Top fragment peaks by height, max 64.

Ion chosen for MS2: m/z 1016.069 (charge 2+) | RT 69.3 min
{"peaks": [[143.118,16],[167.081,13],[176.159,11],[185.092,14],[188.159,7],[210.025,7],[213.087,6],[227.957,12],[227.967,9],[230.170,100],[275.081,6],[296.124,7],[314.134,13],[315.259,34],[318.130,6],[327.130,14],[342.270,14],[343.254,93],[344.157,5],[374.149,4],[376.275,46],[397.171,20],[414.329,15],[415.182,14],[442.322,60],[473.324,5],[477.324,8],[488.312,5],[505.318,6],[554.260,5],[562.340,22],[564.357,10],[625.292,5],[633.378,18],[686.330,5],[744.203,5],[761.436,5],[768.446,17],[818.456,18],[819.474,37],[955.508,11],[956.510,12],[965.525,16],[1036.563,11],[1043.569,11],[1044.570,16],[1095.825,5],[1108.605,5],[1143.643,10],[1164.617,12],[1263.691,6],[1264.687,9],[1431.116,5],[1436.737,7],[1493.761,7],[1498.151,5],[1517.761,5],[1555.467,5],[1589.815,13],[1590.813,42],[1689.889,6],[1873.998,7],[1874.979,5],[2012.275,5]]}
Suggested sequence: (+229.16)-IVPGGDVGAAFGQAGEK(+229.16), probability 0.99
PTMs: a TMT 6/10/11-plex tag on the N-terminus and a TMT 6/10/11-plex tag on K17
Elemental formula: C85[13C]8H149N21[15N]2O27
Bonds covered: 12 of 16
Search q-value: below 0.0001
Residues the ladder does not order: P3-D6, G8-A9
Annotation: 376.275: y1 | 505.318: y2 | 562.340: y3 | 633.378: y4 | 761.436: y5 | 818.456: y6 | 965.525: y7 | 1036.563: y8 | 1164.617: y10 | 1263.691: y11 | 1589.815: y15 | 343.254: b1 | 442.322: b2 | 768.446: b6 | 315.259: a1 | 414.329: a2 | 327.130: int PGGD | 230.170: tag ion | 1264.687: y11 isotope

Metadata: The biological material was derived from Drosophila melanogaster. Sample conditions: material: embryos; time: 18-24 h after egg laying; extract: anti-HA immunoprecipitation; mixed conditions: BRWD3-HA IP and Oregon-R control IP, 3 replicates each. Proteins were cut into peptides with trypsin. The mass spectrometer used was Orbitrap Fusion, with HCD as the fragmentation method.